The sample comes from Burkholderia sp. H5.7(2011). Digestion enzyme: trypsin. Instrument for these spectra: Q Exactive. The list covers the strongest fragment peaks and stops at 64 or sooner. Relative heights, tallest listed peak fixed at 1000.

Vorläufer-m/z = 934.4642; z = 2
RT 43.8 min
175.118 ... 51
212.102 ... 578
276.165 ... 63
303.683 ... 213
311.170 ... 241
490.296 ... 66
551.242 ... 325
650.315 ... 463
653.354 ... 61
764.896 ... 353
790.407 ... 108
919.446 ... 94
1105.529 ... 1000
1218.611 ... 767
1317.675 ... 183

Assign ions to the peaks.
- 175.12: y1
- 212.10: internal-PN
- 276.17: y2
- 311.17: internal-PNV
- 490.30: y4
- 551.24: b5
- 650.32: b6
- 653.35: y5
- 764.90: y13++
- 790.41: y6
- 919.45: y7
- 1105.53: y9
- 1218.61: y10
- 1317.68: y11

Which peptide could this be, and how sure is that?
[Gln->pyro-Glu]-QIDPNVIGEEHYTITR
Estimated confidence: near certain
Not ruled out: none in contention